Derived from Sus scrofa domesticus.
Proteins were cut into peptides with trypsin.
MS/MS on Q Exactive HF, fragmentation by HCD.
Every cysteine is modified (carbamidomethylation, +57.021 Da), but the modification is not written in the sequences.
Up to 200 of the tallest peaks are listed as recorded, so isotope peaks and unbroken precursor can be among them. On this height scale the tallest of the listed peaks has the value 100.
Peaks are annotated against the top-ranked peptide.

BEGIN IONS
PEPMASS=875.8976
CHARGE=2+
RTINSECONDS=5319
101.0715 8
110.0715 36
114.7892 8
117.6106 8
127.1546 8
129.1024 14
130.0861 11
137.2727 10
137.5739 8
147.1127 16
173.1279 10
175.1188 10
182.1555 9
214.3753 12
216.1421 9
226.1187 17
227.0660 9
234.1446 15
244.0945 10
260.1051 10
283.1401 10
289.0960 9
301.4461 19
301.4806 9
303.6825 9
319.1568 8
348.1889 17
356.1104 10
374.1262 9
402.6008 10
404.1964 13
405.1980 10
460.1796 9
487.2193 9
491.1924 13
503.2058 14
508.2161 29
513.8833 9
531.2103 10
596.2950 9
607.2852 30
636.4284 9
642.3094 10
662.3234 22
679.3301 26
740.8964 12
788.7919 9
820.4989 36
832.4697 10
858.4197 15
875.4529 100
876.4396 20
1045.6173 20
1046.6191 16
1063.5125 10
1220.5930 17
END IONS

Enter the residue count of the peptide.
Number of residues: 15.

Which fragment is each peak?
147.1127: y1 | 234.1446: y2 | 348.1889: y3 | 508.2161: y4 | 607.2852: y5 | 1220.5930: y11 | 679.3301: y12++ | 129.1024: y1-H2O | 130.0861: y1-NH3 | 491.1924: y4-NH3 | 110.0715: H immonium

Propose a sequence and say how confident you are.
#1 FDMHGDINTIVCNSK | confident, 99%

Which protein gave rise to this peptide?
Galectin-1 (LGALS1, Q49I35), residues 50 to 64; it is shared, with other genes numbering 5.

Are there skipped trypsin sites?
Count: 0.

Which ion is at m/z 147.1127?
Identity of m/z 147.1127: y1 - the last residue (K), charge 1+.

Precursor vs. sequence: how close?
Against the calculated m/z of 875.8980, the error is -0.5 ppm.